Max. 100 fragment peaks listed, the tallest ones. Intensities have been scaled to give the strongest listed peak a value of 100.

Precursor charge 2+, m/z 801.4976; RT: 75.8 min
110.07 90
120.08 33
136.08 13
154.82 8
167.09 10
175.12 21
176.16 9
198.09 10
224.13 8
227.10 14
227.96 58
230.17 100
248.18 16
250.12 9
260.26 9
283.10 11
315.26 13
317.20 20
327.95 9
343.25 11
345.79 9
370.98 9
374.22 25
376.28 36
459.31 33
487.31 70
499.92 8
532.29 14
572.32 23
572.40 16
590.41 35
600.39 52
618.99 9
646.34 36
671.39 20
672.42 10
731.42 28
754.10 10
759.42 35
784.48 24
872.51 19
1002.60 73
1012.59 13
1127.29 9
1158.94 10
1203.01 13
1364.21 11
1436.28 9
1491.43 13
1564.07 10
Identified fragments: 376.28 y1, 590.41 y3, 1002.60 y7, 317.20 b1, 374.22 b2, 487.31 b3, 600.39 b4, 784.48 b6, 1012.59 b8, 572.40 y3-H2O, 459.31 a3, 230.17 cleaved tag
Candidate sequences: {"[+229.1629]-SGIIPSIDLTK[+229.1629]": "99%"}
PTMs: a TMT 6/10/11-plex tag on the N-terminus and a TMT 6/10/11-plex tag on K11
Mass error: +0.1 ppm
Cleavages seen: 7 of 10
From protein: Curly Su (cysu, Q9VEJ9)
Protein positions: 714-724
Organism: Drosophila melanogaster
Precursor neutral mass: 1600.981 Da
Order not shown by the fragments: P5-S6, I7-D8, L9-T10

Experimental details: Biological source: Drosophila melanogaster. The sample: material: embryos; time: 18-24 h after egg laying; extract: anti-HA immunoprecipitation; mixed conditions: BRWD3-HA IP and Oregon-R control IP, 3 replicates each. The proteins were cleaved with trypsin. Instrument: Orbitrap Fusion, HCD.